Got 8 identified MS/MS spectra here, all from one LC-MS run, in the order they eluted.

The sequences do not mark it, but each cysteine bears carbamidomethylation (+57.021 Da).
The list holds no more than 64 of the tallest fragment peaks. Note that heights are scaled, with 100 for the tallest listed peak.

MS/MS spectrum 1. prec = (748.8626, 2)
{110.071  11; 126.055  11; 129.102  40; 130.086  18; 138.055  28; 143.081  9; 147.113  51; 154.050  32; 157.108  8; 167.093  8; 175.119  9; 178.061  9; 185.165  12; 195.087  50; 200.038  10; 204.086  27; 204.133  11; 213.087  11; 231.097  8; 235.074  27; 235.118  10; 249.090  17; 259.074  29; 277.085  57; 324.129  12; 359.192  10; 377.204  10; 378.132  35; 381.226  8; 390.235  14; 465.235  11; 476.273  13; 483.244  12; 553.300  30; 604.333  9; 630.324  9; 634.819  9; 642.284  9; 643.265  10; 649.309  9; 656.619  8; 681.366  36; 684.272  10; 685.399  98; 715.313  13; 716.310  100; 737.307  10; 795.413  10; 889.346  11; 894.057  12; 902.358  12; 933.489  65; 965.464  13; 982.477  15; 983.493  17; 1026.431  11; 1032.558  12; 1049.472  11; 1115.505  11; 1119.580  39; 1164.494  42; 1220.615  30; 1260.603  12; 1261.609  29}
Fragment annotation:
y1+ 147.113
y3+ 377.204
y4+ 476.273
y5+ 604.333
y8+ 933.489
y9+ 1032.558
y10+ 1119.580
b2+ 277.085
b3+ 378.132
y1-H2O+ 129.102
y1-NH3+ 130.086
y3-H2O+ 359.192
b2-CH4SO+ 213.087
b2-H2O+ 259.074
b7-CH4SO+ 716.310
a2+ 249.090
Possible identities:
#1 M(ox)ETSVSEIQVETK (confidence 0.99)
Theoretical neutral mass: 1495.7076 Da | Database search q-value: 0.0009 | Organism: Mus musculus

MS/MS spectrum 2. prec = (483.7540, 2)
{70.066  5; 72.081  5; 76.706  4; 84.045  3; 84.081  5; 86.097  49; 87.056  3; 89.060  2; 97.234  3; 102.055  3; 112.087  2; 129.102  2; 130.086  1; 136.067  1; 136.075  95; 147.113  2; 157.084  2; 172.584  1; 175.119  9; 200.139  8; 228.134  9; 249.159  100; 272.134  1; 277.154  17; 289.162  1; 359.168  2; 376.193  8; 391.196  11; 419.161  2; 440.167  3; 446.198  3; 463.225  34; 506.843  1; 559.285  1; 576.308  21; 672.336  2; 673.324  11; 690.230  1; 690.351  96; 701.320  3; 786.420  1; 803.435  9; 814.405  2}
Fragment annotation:
y1+ 175.119
y2+ 289.162
y3+ 376.193
y4+ 463.225
y5+ 576.308
y6+ 690.351
y7+ 803.435
b2+ 277.154
b3+ 391.196
y2-NH3+ 272.134
y3-NH3+ 359.168
y4-NH3+ 446.198
y5-NH3+ 559.285
y6-H2O+ 672.336
y6-NH3+ 673.324
a2+ 249.159
int(IN-CO) 200.139
int(IN) 228.134
L/I immonium 86.097
N immonium 87.056
R-NH3 immonium 112.087
Y immonium 136.075
Possible identities:
#1 YINLSSNR (confidence 0.99)
Theoretical neutral mass: 965.4930 Da | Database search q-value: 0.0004 | Organism: Mus musculus

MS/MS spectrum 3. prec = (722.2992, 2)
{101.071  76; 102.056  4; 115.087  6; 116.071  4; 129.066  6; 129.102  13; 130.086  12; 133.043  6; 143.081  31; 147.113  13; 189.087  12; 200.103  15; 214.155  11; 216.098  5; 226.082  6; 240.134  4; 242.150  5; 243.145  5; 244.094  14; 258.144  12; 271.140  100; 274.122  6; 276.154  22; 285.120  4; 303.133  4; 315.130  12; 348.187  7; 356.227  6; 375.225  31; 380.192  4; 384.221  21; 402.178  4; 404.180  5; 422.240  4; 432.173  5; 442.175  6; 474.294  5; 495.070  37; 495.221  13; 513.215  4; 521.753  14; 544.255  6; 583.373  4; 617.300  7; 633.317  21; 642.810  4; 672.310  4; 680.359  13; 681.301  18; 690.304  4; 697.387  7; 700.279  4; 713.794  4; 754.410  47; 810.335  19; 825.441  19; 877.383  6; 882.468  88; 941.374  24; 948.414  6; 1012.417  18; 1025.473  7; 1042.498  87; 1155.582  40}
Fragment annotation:
y1+ 147.113
y3+ 348.187
y4+ 495.221
y5+ 681.301
y6+ 810.335
y7+ 941.374
y8+ 1012.417
b2+ 189.087
b3+ 303.133
b4+ 432.173
y1-H2O+ 129.102
y1-NH3+ 130.086
y5-CH4SO+ 617.300
y7-CH4SO+ 877.383
b3-H2O+ 285.120
a4+ 404.180
precursor-NH3++ 713.794
E immonium 102.056
Possible identities:
#1 STNEAMEWM(ox)NSK (confidence 0.90)
Theoretical neutral mass: 1442.5806 Da | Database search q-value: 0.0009 | Organism: Mus musculus

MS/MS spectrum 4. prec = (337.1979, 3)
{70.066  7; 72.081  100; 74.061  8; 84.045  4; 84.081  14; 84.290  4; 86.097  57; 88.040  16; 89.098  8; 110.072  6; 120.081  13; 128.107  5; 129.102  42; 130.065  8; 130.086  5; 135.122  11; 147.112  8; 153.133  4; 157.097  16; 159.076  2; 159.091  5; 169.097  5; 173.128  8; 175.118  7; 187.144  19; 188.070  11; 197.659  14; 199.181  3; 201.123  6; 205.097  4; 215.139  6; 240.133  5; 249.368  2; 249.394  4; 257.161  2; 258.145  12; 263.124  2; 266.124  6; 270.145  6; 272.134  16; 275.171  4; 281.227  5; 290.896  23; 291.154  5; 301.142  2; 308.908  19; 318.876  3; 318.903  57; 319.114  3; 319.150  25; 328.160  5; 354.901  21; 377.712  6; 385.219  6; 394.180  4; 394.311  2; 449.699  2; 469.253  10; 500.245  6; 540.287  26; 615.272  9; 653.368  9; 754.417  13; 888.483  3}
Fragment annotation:
y1+ 147.112
y1++ 74.061
y2+ 275.171
y4+ 469.253
y5+ 540.287
y6+ 653.368
y7+ 754.417
y7++ 377.712
b2+ 157.097
y1-NH3+ 130.086
y2-H2O+ 257.161
y2-NH3+ 258.145
a2+ 129.102
int(VT-CO) 173.128
int(TL-CO) 187.144
int(VT) 201.123
int(TL) 215.139
int(HQ) 266.124
int(AGHQ) 394.180
V immonium 72.081
Q-NH3 immonium 84.045
K-NH3 immonium 84.081
L/I immonium 86.097
H immonium 110.072
Possible identities:
#1 VGVTLAGHQK (confidence 0.99)
Theoretical neutral mass: 1008.5716 Da | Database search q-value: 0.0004 | Organism: Mus musculus

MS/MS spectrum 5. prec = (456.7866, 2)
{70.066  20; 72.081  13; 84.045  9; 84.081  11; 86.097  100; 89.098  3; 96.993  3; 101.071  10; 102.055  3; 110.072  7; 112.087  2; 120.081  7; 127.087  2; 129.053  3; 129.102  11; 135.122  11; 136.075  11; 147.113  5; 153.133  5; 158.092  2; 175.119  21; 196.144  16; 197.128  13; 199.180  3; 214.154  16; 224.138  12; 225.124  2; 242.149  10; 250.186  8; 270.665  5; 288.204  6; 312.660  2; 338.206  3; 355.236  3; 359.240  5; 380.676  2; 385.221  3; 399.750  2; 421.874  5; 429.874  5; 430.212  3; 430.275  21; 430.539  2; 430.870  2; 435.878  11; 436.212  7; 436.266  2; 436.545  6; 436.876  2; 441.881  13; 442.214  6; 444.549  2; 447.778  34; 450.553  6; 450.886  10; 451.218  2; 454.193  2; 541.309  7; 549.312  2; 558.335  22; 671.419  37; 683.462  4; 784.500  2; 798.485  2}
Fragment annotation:
y1+ 175.119
y2+ 288.204
y3+ 359.240
y4+ 430.275
y5+ 558.335
y6+ 671.419
y7+ 784.500
b2+ 242.149
b3+ 355.236
y1-NH3+ 158.092
y5-NH3+ 541.309
b2-H2O+ 224.138
b2-NH3+ 225.124
b3-NH3+ 338.206
a1+ 101.071
a2+ 214.154
precursor-H2O++ 447.778
Q-NH3 immonium 84.045
L/I immonium 86.097
R-NH3 immonium 112.087
Possible identities:
#1 QLLQAALR (confidence 0.99)
Theoretical neutral mass: 911.5553 Da | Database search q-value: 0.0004 | Organism: Mus musculus

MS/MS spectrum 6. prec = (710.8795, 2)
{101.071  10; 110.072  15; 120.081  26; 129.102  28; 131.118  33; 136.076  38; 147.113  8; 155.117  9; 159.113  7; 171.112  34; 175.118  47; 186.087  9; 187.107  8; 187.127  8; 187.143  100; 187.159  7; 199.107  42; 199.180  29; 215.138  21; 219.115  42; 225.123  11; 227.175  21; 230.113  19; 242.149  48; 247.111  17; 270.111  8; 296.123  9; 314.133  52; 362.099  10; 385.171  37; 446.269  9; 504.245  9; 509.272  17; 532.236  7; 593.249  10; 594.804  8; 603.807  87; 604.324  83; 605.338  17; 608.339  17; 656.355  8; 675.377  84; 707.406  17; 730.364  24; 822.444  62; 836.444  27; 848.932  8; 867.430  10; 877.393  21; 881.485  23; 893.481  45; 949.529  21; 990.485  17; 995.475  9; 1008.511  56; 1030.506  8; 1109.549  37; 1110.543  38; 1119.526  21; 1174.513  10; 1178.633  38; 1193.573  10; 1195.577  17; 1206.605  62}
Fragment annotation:
y1+ 175.118
y4+ 446.269
y7+ 675.377
y8+ 822.444
y9+ 893.481
y10+ 1008.511
y11+ 1109.549
y12+ 1206.605
y12++ 603.807
b2+ 215.138
y12-H2O++ 594.804
a2+ 187.143
int(AGT) 230.113
int(PTD-H2O) 296.123
int(PTD) 314.133
int(PTDA) 385.171
int(PTDAF) 532.236
F immonium 120.081
y11+ isotope 1110.543
Possible identities:
#1 TLPTDAFAGTSLAR (confidence 0.99)
Theoretical neutral mass: 1419.7358 Da | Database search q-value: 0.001 | Organism: Mus musculus

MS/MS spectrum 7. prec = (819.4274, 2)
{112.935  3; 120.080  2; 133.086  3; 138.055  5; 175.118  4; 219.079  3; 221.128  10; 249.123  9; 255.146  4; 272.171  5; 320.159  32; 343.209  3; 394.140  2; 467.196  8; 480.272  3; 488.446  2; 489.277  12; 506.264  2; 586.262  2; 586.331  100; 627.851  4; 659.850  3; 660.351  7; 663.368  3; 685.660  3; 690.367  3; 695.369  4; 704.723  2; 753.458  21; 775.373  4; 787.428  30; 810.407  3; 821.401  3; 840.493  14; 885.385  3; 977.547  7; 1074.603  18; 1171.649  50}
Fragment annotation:
y1+ 175.118
y2+ 272.171
y3+ 343.209
y7+ 753.458
y8+ 840.493
y9+ 977.547
y9++ 489.277
y10+ 1074.603
y11+ 1171.649
y11++ 586.331
y12++ 659.850
y13++ 695.369
b2+ 249.123
b3+ 320.159
b4+ 467.196
b8+ 885.385
y2-NH3+ 255.146
y9-H2O++ 480.272
y12-CH4SO++ 627.851
y13-CH4SO++ 663.368
a2+ 221.128
precursor-CH4SO++ 787.428
precursor-H2O++ 810.407
int(AM(ox)) 219.079
F immonium 120.080
Possible identities:
#1 TFAM(ox)PPHSPSLIAPR (confidence 0.99)
Theoretical neutral mass: 1636.8395 Da | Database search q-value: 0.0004 | Organism: Mus musculus

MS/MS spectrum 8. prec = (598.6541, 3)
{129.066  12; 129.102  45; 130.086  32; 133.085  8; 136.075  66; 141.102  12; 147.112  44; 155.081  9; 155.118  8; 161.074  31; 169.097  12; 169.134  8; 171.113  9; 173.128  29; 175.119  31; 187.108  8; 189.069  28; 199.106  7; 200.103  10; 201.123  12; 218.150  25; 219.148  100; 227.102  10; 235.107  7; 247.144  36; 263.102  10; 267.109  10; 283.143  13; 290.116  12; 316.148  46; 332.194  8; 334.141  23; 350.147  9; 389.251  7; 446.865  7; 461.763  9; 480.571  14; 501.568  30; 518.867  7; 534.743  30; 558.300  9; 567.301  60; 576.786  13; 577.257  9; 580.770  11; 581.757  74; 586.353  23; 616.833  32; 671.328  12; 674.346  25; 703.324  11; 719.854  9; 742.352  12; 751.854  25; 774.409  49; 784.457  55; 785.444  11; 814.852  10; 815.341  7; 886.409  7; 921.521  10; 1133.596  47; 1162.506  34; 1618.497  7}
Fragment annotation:
y1+ 147.112
y2+ 218.150
y6+ 586.353
y8+ 784.457
y9+ 921.521
y11+ 1133.596
y11++ 567.301
y12++ 616.833
y13++ 674.346
y15++ 774.409
b2+ 247.144
y1-H2O+ 129.102
y1-NH3+ 130.086
y2-NH3+ 201.123
y11-H2O++ 558.300
a2+ 219.148
int(SLD) 316.148
int(PDH) 350.147
Possible identities:
#1 VFSLDVPDHPTPTGLAK (confidence 0.99)
Theoretical neutral mass: 1792.9359 Da | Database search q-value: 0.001 | Organism: Mus musculus

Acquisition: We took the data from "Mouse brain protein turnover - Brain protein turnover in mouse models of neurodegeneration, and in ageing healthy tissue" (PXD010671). Sample origin: Mus musculus. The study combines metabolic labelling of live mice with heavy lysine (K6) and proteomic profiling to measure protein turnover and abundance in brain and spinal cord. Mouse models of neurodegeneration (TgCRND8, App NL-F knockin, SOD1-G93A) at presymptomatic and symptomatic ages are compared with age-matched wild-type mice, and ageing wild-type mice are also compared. Sample conditions: medium: heavy lysine (13C6-lysine) diet. Protein cleavage by trypsin. Tandem mass spectra were obtained on Q Exactive by means of HCD fragmentation.